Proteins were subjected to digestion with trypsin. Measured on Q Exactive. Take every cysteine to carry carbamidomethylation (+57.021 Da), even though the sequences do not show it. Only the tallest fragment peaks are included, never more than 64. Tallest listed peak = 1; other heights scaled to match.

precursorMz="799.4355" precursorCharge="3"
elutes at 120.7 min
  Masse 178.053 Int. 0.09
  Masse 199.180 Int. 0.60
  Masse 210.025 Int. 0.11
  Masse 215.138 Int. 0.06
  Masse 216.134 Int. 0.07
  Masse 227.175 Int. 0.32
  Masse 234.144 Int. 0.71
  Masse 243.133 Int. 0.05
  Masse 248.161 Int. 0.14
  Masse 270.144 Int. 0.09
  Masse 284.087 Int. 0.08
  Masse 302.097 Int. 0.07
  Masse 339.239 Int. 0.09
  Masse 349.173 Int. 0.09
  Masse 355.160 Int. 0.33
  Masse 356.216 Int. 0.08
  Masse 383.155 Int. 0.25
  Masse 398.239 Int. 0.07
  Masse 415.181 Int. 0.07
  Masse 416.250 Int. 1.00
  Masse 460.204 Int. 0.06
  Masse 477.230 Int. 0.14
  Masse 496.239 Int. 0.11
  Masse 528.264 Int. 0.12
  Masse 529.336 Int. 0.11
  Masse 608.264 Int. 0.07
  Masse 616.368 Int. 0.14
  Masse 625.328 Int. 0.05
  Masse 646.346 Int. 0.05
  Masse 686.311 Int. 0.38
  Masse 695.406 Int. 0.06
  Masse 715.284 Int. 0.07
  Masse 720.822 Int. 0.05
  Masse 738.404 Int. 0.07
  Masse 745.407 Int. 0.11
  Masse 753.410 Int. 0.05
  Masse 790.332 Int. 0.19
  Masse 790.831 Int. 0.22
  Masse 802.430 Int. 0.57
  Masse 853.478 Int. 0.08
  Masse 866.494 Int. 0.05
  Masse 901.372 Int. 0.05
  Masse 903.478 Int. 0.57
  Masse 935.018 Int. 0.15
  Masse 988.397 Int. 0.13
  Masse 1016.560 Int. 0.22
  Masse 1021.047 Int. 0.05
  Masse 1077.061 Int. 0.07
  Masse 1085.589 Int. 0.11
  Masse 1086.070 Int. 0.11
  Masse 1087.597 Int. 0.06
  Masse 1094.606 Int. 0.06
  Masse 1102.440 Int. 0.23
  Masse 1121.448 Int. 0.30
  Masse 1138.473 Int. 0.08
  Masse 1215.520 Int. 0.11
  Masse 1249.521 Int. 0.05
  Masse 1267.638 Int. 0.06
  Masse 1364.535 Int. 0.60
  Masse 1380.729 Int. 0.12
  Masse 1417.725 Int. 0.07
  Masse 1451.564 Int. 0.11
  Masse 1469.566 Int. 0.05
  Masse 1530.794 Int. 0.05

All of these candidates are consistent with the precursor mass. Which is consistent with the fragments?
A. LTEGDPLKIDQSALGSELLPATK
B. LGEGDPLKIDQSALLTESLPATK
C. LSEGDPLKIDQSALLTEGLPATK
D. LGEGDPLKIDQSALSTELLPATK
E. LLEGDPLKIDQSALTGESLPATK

E, that is, LLEGDPLKIDQSALTGESLPATK. Matched b and y ions by option: 4 for A, 5 for B, 3 for C, 3 for D and 21 for E.

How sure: 0.99
What each peak is:
* 248.161 = y2
* 416.250 = y4
* 529.336 = y5
* 616.368 = y6
* 745.407 = y7
* 802.430 = y8
* 903.478 = y9
* 1016.560 = y10
* 1087.597 = y11
* 1417.725 = y14
* 1530.794 = y15
* 935.018 = y18(2+)
* 1021.047 = y20(2+)
* 227.175 = b2
* 356.216 = b3
* 528.264 = b5
* 625.328 = b6
* 738.404 = b7
* 866.494 = b8
* 1094.606 = b10
* 1380.729 = b13
* 398.239 = y4-H2O
* 1077.061 = y21-NH3(2+)
* 646.346 = b12-H2O(2+)
* 199.180 = a2
* 215.138 = internal LT
* 243.133 = internal LE
* 270.144 = internal PAT
* 284.087 = internal EGD-H2O
* 302.097 = internal EGD
* 339.239 = internal PLK
* 415.181 = internal LEGD
* 695.406 = internal PLKIDQ